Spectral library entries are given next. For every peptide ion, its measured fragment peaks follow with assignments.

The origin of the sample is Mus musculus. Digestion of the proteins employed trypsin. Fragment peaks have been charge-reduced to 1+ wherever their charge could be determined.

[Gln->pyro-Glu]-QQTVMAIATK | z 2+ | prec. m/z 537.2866
110.0715	38
120.0809	58
129.0658	14
129.1022	52 "y1-18"
130.0862	21 "y1-17"
136.0757	36
147.1126	34 "y1"
149.0448	22
157.0969	15
157.1334	31
167.0555	21
173.1286	26
175.1190	23
183.1491	27
185.0915	13
185.1283	14
185.1646	16
201.1228	13
211.1442	13
240.0974	28 "b2"
248.1603	21 "y2"
281.0511	18
282.0510	22
299.0616	83
300.0615	100
319.1968	34 "y3"
323.1347	26 "b3-18"
324.1165	25 "b3-17"
341.1457	29 "b3"
360.0285	15
394.2094	26
415.0363	15
416.0362	54
422.2018	17 "b4-18"
432.2811	15 "y4"
440.2141	18 "b4"
503.3199	29 "y5"
634.3602	77 "y6"
1029.5682	24
1239.7010	43
Confidence in the match: almost certain, 99%

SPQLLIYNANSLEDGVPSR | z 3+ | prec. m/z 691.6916
101.0712	17 "imm(Q)"
129.1022	46
130.0650	35
130.0860	20
131.1179	29
136.0756	75 "imm(Y)"
143.1179	20
147.1127	38
159.0915	92
171.1127	18
175.1193	15 "y1"
225.1229	15
226.1187	16 "int(PQ)"
242.1493	42 "int(QL)"
260.1966	27
274.1187	26
299.1712	41
342.1767	18 "y3-17"
359.2037	86 "y3"
384.2598	15
412.2565	14
426.2344	26 "b4"
446.2742	17
515.2943	74 "y5"
533.3084	54
539.3219	48 "b5"
545.3091	23
559.3627	16
630.3209	57 "y6"
632.3793	32
652.4038	37 "b6"
741.3466	17 "y7-18"
759.3631	100 "y7"
872.4432	26 "y8"
959.4835	17 "y9"
1073.5234	14 "y10"
1713.8080	18
1770.8289	63
1956.9087	21
2043.9352	28
Confidence in the match: almost certain, 99%

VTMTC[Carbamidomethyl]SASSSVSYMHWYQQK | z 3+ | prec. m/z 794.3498
104.0530	62 "imm(M)"
110.0714	80 "imm(H)"
128.1069	33
129.1020	36 "y1-18"
130.0860	22 "y1-17"
136.0755	31 "imm(Y)"
147.1126	39 "y1"
173.1283	100 "a2"
183.1127	35 "b2-18"
199.1799	55
201.1228	88 "b2"
205.1001	35 "int(TM-28)"
227.1751	58
233.0949	32 "int(TM)"
237.1348	22
262.0846	22 "int(TC[Carbamidomethyl])"
314.1538	27 "b3-18"
409.2557	25
437.2497	51
566.2956	40 "y4"
742.3228	22
752.3729	45 "y5"
889.4323	64 "y6"
894.9048	30 "y15^2"
958.3981	34
966.4240	27
1020.4678	43 "y7"
1121.4625	50
1183.5356	32 "y8"
1250.5032	35
1270.5656	81 "y9"
1363.5886	37
1543.7076	23 "y12"
1586.8268	57
1630.7217	68 "y13"
1701.7605	48 "y14"
1789.7896	53
1797.7986	27
1948.8309	41 "y16"
2050.8799	32
Confidence in the match: almost certain, 99%

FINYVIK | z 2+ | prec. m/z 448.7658
104.0532	10
110.0716	25
120.0810	100 "imm(F)"
129.1023	26 "y1-18"
130.0864	18 "y1-17"
136.0758	69 "imm(Y)"
147.1129	27 "y1"
169.1337	8
175.1193	16
225.0990	11
233.1652	42 "a2"
238.1187	13
249.1597	11
251.1501	9
260.1967	24 "y2"
263.1039	9
278.1142	16 "int(NY)"
280.1294	15
308.1244	12
325.1502	13
356.1426	11
360.0289	9
361.0270	14
362.0260	27
377.1825	27 "int(NYV)"
391.1994	8 "int(INY)"
397.2582	10
401.1811	9
467.1724	12
484.2886	16
536.3114	11
615.3290	29
636.3732	37 "y5"
643.3700	10
726.3629	34
732.4327	19 "y6-17"
743.3916	11
749.4569	11 "y6"
821.4391	10
856.4740	9
Confidence in the match: almost certain, 98%

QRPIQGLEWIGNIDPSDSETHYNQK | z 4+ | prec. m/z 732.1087
129.1022	7 "y1-18"
130.0653	9
147.1129	7 "y1"
159.0917	42 "imm(W)"
172.0717	13 "int(GN)"
200.1394	5
240.1340	6
242.1497	5 "int(IQ)"
260.1967	5
272.1765	9
279.1340	10
285.1579	10 "int(IGN)"
299.1721	7 "int(IQG)"
360.1589	10
389.2141	6 "y3"
400.1828	6 "int(GNID)"
473.2433	13
552.2767	8 "y4"
623.3591	6 "b5"
680.3859	14 "b6"
689.3362	7 "y5"
765.4758	8 "a7"
790.3860	7 "y6"
793.4651	6 "b7"
793.4711	13
894.5168	6 "a8"
905.4920	6 "b8-17"
909.4298	5
922.5113	68 "b8"
1006.4648	8 "y8"
1007.4803	9
1080.5920	10 "a9"
1108.5907	37 "b9"
1121.4854	5 "y9"
1208.5105	7 "y10"
1287.5491	11 "y11-18"
1305.5699	100 "y11"
1420.5969	27 "y12"
1687.7222	5 "y15-17"
1704.7469	24 "y15"
Confidence in the match: almost certain, 98%

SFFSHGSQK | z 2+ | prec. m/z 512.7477
101.0714	11 "imm(Q)"
110.0715	89 "imm(H)"
115.0869	15
120.0810	55 "imm(F)"
127.0866	11
129.1024	78 "y1-18"
130.0864	30 "y1-17"
136.0758	24
147.1128	35 "y1"
159.0766	17
159.1125	13
175.1192	45
183.0553	22
187.1080	12
207.1127	97 "a2"
212.9778	12
235.1075	22 "b2"
244.1295	15
244.1646	12
258.1440	17 "y2-17"
275.0476	15
275.1695	12 "y2"
284.1017	10
406.2142	11
419.2265	18 "y4"
556.2854	19 "y5"
588.3148	12
643.3159	27 "y6"
697.3275	21
703.2977	25
723.3442	12
735.3745	16
790.3814	16 "y7"
790.3888	51
792.3934	36
826.3686	11
837.3723	11
886.4335	12
1006.4855	14
1023.4813	100
Confidence in the match: almost certain, 99%